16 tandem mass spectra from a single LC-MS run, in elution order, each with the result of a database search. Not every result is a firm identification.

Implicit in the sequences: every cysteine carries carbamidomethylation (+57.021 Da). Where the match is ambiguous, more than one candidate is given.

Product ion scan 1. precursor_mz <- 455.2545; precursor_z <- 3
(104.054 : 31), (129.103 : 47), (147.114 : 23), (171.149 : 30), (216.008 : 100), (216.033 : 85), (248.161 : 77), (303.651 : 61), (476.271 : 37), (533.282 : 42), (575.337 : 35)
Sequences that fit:
#1 MDKTITVVVETK (90%)
Modifications: none; Calculated mass: 1362.7429 Da; Explained intensity: 44%; Residues the ladder does not order: M1-V7, V9-E10
Peak identities:
104.054: Imm-M
129.103: y(1)-H2O
147.114: y(1)
248.161: y(2)
476.271: y(4)
575.337: y(5)

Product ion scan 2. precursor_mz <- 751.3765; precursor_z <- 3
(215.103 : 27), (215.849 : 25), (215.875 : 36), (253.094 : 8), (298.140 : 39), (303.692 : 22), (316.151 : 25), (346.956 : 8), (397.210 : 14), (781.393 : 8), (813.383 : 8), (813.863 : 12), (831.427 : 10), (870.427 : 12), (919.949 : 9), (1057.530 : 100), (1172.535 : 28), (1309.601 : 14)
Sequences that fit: unknown

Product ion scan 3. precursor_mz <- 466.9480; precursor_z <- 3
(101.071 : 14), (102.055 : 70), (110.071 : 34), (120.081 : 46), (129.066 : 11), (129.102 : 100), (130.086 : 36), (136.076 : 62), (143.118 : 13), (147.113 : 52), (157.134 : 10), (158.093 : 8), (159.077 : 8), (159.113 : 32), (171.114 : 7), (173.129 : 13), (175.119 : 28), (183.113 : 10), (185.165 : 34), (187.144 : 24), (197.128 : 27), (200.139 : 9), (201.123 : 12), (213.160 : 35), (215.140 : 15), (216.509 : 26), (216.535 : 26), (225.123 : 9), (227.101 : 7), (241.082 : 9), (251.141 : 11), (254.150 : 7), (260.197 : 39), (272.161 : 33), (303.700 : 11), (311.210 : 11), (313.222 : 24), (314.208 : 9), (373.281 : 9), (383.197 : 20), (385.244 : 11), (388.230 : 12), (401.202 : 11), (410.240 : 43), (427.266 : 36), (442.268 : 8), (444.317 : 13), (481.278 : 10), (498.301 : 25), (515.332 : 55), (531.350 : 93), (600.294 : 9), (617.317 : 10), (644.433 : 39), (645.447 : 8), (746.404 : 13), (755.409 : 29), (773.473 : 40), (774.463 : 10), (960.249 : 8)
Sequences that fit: unassigned

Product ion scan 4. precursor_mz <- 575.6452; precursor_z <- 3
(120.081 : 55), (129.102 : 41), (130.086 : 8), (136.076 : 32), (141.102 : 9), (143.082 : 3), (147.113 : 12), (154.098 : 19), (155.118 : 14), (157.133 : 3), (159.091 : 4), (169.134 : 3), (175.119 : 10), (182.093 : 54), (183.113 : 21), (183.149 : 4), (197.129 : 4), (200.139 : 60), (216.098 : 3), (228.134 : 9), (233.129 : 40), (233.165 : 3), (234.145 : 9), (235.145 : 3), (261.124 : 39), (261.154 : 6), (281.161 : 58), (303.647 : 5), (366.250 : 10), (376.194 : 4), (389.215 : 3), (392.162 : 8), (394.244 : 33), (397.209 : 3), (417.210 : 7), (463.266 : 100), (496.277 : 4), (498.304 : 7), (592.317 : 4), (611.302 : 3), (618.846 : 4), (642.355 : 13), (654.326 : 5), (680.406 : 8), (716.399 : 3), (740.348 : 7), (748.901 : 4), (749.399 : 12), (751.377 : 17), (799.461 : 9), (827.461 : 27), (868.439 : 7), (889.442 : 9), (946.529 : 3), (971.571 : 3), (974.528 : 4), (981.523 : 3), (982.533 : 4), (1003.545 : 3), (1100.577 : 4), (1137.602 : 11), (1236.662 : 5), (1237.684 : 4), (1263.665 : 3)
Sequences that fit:
#1 NLPYVGVLKEDVYSK as its M+1 isotope (90%)
Modifications: none; Calculated mass: 1722.9192 Da; Explained intensity: 27%; Residues the ladder does not order: N1-L2, P3-Y4, G6-V7
Peak identities:
129.102: y(1)-H2O
130.086: y(1)-NH3
136.076: Imm-Y
147.113: y(1)
200.139: a(2)
228.134: b(2)
234.145: y(2)
397.209: y(3)
417.210: internal PYVG
496.277: y(4)
611.302: y(5)
618.846: y(11)++
740.348: y(6)
748.901: y(13)++
749.399: y(13)++ 13C
868.439: y(7)
981.523: y(8)
982.533: y(8) 13C
1137.602: y(10)

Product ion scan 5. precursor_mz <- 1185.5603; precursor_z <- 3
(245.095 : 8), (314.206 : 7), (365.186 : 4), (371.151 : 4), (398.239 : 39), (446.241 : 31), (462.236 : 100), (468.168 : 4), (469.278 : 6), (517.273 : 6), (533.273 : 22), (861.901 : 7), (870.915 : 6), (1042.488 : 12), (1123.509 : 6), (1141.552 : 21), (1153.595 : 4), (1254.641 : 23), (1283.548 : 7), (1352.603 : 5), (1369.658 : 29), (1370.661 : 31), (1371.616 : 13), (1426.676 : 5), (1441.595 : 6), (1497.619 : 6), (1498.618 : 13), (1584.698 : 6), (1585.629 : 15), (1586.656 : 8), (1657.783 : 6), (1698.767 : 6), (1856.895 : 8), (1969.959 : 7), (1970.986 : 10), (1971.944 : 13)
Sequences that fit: unassigned
Several fragments fit a peptide of similar m/z: TIVFNTNHDVLDGTETVISGASCTTNCLAPM(ox)AK, 3+, precursor 1185.23. Ions: b(3) 314.206, y(3) 365.186, y(4) 462.236, y(5) 533.273, b(9) 1042.488, b(11) 1254.641, b(17) 1856.895

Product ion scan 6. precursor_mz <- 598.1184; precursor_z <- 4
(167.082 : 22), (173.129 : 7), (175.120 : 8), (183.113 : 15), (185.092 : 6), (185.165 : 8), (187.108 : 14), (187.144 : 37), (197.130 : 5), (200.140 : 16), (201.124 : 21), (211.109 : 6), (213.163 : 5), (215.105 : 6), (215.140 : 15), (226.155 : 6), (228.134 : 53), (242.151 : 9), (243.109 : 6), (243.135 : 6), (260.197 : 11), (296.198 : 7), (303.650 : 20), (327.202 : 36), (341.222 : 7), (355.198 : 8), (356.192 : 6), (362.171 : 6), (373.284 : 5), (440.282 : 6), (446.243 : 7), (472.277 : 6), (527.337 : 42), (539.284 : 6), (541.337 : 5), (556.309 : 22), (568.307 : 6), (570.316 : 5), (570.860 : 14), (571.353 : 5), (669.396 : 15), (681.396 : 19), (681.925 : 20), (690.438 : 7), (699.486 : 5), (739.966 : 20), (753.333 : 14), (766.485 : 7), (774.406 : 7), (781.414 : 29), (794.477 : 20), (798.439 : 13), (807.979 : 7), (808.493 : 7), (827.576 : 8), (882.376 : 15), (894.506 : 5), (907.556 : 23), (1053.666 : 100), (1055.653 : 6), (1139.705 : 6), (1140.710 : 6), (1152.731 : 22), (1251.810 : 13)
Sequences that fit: no confident match

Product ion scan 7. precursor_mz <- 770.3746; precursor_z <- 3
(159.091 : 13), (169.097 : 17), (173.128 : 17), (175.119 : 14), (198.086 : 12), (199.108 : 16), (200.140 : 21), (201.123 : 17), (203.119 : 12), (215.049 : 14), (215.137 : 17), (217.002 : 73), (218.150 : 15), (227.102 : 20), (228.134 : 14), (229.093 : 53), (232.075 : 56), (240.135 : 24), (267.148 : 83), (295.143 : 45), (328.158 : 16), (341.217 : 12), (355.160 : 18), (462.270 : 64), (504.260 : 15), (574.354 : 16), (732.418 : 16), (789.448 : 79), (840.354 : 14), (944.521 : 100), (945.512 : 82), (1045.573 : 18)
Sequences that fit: none found

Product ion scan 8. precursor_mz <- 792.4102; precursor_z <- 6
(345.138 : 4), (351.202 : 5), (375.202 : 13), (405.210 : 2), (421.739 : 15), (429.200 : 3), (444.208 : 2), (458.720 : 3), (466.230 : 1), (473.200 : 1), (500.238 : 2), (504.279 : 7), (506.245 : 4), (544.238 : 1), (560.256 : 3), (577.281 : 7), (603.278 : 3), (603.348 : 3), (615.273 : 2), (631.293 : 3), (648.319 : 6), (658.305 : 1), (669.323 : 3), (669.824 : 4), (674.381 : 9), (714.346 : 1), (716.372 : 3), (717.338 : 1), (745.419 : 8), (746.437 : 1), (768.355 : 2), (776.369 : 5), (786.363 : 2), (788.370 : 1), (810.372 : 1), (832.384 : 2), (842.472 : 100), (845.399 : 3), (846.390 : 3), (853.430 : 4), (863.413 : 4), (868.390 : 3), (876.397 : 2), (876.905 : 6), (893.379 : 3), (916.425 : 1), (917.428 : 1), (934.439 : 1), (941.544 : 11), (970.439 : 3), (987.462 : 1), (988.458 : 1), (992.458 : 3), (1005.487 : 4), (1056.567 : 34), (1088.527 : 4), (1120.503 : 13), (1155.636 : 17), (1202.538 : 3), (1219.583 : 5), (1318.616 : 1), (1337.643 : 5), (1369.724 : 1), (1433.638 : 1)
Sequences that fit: unassigned

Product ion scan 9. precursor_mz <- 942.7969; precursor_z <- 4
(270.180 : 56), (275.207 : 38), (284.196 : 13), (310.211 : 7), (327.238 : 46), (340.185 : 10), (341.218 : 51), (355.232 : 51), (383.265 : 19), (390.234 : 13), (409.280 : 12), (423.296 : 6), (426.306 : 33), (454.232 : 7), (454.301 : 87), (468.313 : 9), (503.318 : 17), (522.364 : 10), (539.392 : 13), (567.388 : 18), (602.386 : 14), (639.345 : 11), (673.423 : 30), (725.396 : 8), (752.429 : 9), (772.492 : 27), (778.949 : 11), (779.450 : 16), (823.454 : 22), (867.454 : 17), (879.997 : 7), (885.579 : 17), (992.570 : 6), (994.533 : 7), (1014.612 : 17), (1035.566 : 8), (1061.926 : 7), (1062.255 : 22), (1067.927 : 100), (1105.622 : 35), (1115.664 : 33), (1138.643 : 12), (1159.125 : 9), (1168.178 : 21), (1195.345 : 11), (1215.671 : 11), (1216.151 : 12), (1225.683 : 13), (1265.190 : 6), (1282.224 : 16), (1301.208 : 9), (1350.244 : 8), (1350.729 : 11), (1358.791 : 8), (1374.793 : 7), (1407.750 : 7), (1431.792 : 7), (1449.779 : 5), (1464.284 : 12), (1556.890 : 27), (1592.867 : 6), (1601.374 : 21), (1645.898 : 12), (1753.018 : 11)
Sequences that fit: none found

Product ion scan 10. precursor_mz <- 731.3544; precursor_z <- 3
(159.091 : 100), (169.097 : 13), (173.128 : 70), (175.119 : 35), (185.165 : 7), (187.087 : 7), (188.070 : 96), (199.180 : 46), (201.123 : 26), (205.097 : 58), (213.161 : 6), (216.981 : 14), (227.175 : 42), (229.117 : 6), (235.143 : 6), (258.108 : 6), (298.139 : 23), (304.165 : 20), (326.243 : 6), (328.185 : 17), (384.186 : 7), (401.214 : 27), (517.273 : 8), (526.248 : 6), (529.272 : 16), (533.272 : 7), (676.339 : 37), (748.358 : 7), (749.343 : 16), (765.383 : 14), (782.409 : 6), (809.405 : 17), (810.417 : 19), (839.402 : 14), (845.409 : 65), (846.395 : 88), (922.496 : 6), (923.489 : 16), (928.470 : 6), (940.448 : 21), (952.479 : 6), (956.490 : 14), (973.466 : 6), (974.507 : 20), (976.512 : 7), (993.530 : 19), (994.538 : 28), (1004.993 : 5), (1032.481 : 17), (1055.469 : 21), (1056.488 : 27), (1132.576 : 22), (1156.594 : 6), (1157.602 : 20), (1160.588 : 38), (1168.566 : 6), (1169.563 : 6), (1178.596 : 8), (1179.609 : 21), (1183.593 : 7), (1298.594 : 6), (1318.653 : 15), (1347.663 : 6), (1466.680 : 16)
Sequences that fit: not identified

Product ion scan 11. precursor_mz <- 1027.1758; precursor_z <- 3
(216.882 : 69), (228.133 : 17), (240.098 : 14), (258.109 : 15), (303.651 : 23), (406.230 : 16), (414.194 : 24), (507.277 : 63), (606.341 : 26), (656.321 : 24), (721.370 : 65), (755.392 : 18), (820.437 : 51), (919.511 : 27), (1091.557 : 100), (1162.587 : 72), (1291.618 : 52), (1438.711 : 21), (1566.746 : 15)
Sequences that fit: none found

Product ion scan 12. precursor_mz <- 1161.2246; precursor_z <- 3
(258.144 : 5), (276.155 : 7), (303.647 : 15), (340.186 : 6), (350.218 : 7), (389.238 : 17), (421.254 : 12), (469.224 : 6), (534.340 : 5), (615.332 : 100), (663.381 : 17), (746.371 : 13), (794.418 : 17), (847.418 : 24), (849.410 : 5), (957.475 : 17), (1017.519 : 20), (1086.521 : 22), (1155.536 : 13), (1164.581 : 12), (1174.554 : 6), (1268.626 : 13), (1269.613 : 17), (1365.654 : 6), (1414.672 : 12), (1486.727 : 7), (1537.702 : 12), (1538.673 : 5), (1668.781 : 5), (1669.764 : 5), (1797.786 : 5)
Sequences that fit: not identified
Several fragments fit a peptide of similar m/z: VLHALEMYESLQASIEEGDSNFGITMPEIEK, 3+, precursor 1160.89. Ions: y(2) 276.155, b(3) 350.218, y(3) 389.238, b(4) 421.254, b(5) 534.340, y(5) 615.332, b(6) 663.381, y(6) 746.371, b(7) 794.418, y(7) 847.418, b(9) 1086.521

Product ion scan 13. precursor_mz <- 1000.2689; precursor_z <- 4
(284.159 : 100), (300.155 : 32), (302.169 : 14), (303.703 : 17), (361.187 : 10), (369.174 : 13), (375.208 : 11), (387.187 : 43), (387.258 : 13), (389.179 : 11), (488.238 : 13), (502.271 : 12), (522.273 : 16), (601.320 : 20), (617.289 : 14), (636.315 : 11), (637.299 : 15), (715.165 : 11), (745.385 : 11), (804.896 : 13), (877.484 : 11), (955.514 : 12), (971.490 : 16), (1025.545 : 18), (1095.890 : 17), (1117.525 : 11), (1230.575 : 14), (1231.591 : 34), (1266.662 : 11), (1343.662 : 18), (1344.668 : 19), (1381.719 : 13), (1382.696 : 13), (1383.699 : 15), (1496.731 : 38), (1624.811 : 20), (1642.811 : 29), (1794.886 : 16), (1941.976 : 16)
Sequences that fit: unidentified

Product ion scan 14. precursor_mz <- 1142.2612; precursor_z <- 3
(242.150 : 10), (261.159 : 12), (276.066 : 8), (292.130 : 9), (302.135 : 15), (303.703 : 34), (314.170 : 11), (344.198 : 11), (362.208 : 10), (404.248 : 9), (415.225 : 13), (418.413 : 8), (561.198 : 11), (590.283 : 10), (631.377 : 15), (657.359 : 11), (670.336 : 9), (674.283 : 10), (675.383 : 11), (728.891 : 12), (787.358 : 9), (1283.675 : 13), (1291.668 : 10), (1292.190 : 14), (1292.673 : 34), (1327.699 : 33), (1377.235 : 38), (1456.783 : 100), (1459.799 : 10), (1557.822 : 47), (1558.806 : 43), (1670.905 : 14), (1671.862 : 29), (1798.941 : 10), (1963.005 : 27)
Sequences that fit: none found

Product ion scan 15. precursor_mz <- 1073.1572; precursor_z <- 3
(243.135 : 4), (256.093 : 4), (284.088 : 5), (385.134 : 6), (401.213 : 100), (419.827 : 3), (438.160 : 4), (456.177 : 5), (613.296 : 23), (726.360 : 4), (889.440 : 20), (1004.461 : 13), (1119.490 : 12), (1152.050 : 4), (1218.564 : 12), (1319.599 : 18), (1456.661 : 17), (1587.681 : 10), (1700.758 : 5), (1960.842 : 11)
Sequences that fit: no peptide assigned

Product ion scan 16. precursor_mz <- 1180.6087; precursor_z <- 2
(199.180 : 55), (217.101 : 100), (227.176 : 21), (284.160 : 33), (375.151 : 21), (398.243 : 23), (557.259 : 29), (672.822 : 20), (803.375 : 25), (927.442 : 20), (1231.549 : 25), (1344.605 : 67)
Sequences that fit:
#1 STGDTIEVNAENLLETLSILID (60%)
Peak identities:
375.151: internal TGDT
557.259: b(6)-H2O
803.375: b(8)
1231.549: b(12)
1344.605: b(13)

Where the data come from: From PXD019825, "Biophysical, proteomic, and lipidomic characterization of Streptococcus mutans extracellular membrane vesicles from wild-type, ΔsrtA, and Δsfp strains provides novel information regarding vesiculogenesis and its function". Taxonomy: Streptococcus mutans serotype C. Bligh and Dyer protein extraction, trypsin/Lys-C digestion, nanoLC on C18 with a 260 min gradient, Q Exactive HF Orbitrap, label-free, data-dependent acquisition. Sample conditions: material: cytoplasmic membrane; medium: Terleckyj defined medium; genotype: srtA deletion. The protein sample was treated with trypsin for digestion. MS used: Q Exactive HF.